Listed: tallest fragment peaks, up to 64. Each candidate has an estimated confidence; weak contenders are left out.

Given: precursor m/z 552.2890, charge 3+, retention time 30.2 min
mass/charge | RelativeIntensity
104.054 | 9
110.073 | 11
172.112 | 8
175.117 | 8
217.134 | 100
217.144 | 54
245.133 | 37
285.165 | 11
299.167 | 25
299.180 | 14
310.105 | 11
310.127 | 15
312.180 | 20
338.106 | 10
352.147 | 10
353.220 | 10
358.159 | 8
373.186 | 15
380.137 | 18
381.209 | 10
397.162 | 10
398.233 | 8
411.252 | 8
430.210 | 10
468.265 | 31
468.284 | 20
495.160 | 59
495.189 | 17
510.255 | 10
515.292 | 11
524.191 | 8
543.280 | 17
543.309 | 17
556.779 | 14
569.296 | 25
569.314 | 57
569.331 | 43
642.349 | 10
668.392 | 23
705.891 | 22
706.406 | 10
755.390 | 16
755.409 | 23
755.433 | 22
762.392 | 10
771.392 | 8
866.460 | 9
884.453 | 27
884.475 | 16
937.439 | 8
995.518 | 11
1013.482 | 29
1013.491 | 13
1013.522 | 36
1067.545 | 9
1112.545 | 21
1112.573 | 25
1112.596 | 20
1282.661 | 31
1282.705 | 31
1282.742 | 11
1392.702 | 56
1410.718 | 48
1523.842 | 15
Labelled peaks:
175.117	y1
312.180	y2
411.252	y3
468.265	y4
569.314	y5
285.165	y5++
668.392	y6
755.409	y7
884.453	y8
1013.491	y9
1112.573	y10
556.779	y10++
1282.661	y12
1410.718	y13
1523.842	y14
245.133	b2
373.186	b3
430.210	b4
642.349	b6
771.392	b7
866.460	y8-H2O
1392.702	y13-H2O
217.134	a2
299.167	int(IQG)
358.159	int(VEE)
104.054	imm(M)
110.073	imm(H)
Suggested sequence: MIQGIVEESVTGVHR
Confidence in the match: 0.99
Precursor error: -3.4 ppm; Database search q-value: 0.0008; Precursor neutral mass: 1653.845 Da; Stretches of unproven order: none

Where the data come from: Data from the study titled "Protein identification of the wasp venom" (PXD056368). Descriptive proteome analysis of the venom of the wasp Vespa mandarinia, alongside peptidome and metabolome analyses, to catalogue venom proteins, toxic peptides and bioactive metabolites. This dataset has a single proteomics run and no comparison groups. Sample conditions: organism: Vespa mandarinia; material: venom sac (female wasp); extract: acetone-precipitated protein, SDS-PAGE in-gel tryptic digest. Proteins were cut into peptides with trypsin. Measured on TripleTOF 5600+.